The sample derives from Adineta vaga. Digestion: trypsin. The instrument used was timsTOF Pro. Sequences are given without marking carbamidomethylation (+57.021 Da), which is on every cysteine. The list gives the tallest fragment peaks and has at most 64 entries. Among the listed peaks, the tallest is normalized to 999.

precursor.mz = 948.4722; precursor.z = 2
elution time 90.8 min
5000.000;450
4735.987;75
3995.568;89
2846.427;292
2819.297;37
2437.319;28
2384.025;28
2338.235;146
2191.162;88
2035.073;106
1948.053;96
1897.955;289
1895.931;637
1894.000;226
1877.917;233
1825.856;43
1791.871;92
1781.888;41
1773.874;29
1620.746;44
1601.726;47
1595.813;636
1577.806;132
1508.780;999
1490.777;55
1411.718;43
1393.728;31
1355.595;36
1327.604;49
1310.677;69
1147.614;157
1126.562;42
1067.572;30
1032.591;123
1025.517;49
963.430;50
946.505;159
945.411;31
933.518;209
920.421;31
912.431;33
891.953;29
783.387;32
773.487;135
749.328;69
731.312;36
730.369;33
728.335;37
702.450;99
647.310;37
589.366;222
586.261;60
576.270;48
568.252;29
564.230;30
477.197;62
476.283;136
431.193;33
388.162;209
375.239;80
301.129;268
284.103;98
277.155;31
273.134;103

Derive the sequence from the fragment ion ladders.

The precursor's neutral mass is 1894.930 Da, given m/z 948.4722 and charge 2+.

y series, read from the C-terminus, starting from water plus a proton (19.018):
y? 375.239: +356.221 = a gap, not read here
y? 476.283: +101.044 = T
y? 589.366: +113.083 = L/I
y? 702.450: +113.084 = L/I
y? 773.487: +71.037 = A
y? 933.518: +160.031 = C(+57.02)
y? 1032.591: +99.073 = V
y? 1147.614: +115.023 = D
y? 1310.677: +163.063 = Y
y? 1411.718: +101.041 = T
y? 1508.780: +97.062 = P
y? 1595.813: +87.033 = S
y? 1781.888: +186.075 = W
Step from the last y ion to MH+: 114.05 = N

Series: b; read from: N-terminus; start: a proton (1.007):
b2 301.129: +300.122 = possibly H + Y, or N + W
b3 388.162: +87.033 = S
b5 586.261: +198.099 = possibly P + T
b6 749.328: +163.067 = Y

Combined: NWSPTYDVCALLT<gap 356.221>. These steps give only the mass of each gap. Any L could be I.

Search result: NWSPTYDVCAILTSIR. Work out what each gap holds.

SIR weighs 356.217, for the gap of 356.221.
Whole peptide: calculated 1894.925 Da, measured 1894.930.

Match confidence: 0.99
Fragment matches: 375.24 -> y3 | 476.28 -> y4 | 589.37 -> y5 | 702.45 -> y6 | 773.49 -> y7 | 933.52 -> y8 | 1032.59 -> y9 | 1147.61 -> y10 | 1310.68 -> y11 | 1411.72 -> y12 | 1508.78 -> y13 | 1595.81 -> y14 | 1781.89 -> y15 | 301.13 -> b2 | 388.16 -> b3 | 586.26 -> b5 | 749.33 -> b6 | 1490.78 -> y13-18 | 1577.81 -> y14-18 | 284.10 -> b2-17 | 568.25 -> b5-18 | 731.31 -> b6-18 | 945.41 -> b8-18 | 273.13 -> a2 | 1895.93 -> precursor | 477.20 -> internal PTYD | 576.27 -> internal PTYDV